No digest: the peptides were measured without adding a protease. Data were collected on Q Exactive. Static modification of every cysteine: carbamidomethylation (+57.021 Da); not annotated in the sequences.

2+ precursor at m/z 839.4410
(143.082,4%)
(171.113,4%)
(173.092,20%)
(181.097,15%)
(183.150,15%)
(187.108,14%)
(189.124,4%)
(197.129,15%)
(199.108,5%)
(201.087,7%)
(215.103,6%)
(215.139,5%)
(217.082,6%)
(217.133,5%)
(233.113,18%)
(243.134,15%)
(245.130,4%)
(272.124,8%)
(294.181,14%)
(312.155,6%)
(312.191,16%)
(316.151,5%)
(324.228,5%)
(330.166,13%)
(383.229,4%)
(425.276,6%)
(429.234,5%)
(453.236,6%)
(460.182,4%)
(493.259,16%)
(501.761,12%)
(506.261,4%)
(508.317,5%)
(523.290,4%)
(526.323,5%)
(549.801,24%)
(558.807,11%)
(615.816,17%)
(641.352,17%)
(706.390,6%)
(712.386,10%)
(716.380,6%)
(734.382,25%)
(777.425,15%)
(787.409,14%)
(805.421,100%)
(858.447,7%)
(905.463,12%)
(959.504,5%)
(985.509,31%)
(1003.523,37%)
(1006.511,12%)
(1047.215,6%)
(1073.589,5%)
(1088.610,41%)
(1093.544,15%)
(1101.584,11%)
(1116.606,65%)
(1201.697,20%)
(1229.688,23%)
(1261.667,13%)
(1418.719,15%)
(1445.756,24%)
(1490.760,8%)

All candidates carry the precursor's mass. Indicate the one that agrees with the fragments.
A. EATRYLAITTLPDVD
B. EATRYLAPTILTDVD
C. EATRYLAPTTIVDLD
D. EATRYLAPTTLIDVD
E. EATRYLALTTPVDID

Option: B; peptide: EATRYLAPTILTDVD. A count of matched b and y ions gives 5 for A, 9 for B, 5 for C, 6 for D and 4 for E.

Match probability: 0.99
What each peak is: 233.113: y2, 201.087: b2, 734.382: b6, 805.421: b7, 1003.523: b9, 1116.606: b10, 558.807: b10++, 1229.688: b11, 1445.756: b13, 215.103: y2-H2O, 716.380: b6-H2O, 787.409: b7-H2O, 985.509: b9-H2O, 493.259: b9-H2O++, 549.801: b10-H2O++, 173.092: a2, 706.390: a6, 777.425: a7, 1088.610: a10, 1201.697: a11, 171.113: int. PT-CO, 181.097: int. PT-H2O, 197.129: int. TI-H2O, 199.108: int. PT, 215.139: int. TI, 217.082: int. TD, 294.181: int. PTI-H2O, 312.155: int. LTD-H2O, 312.191: int. PTI, 316.151: int. TDV, 330.166: int. LTD, 383.229: int. LAPT, 425.276: int. PTIL, 429.234: int. LTDV, 526.323: int. PTILT, 641.352: int. PTILTD